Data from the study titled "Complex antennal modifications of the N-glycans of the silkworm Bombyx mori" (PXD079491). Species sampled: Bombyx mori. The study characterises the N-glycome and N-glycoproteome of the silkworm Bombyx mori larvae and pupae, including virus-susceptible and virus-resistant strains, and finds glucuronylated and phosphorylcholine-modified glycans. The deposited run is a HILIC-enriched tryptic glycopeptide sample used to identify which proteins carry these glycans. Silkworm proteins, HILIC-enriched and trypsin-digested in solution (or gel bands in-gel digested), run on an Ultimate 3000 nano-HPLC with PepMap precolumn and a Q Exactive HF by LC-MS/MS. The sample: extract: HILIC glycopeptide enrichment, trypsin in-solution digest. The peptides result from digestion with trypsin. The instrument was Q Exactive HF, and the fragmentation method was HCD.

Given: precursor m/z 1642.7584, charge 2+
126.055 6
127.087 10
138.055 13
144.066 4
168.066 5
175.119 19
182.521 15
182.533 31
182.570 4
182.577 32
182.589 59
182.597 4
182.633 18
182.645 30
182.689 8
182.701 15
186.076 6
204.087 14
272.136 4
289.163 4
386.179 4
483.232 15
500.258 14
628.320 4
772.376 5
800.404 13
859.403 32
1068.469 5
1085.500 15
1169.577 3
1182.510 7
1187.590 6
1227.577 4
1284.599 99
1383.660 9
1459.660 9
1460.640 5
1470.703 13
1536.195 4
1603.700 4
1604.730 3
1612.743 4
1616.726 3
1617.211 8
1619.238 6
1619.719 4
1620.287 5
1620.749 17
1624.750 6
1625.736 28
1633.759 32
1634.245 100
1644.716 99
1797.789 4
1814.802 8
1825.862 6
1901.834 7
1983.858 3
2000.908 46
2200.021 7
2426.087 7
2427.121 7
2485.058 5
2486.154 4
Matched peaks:
y1	175.119
y2-NH3	272.136
y2	289.163
y3-NH3	386.179
y4-NH3	483.232
y4	500.258
y5	628.320
y7	772.376
b6	800.404
y8	859.403
y10-NH3	1068.469
y10	1085.500
b10	1169.577
y11-NH3	1182.510
b11	1284.599
b12	1383.660
y13	1459.660
b13	1470.703
y30^2+	1536.195
y15	1603.700
b15	1624.750
precursor-H2O^2+	1633.759
precursor-NH3^2+	1634.245
y18-NH3	1797.789
y18	1814.802
b18	1825.862
y19	1901.834
y20-NH3	1983.858
y20	2000.908
b21	2200.021
b23	2426.087
y25	2485.058
Leading candidate: [+57.0215]-RPPYTQPGSQDVSPGGGSPYNPESGSQPNNR
Reliability: favoured
Runners-up: none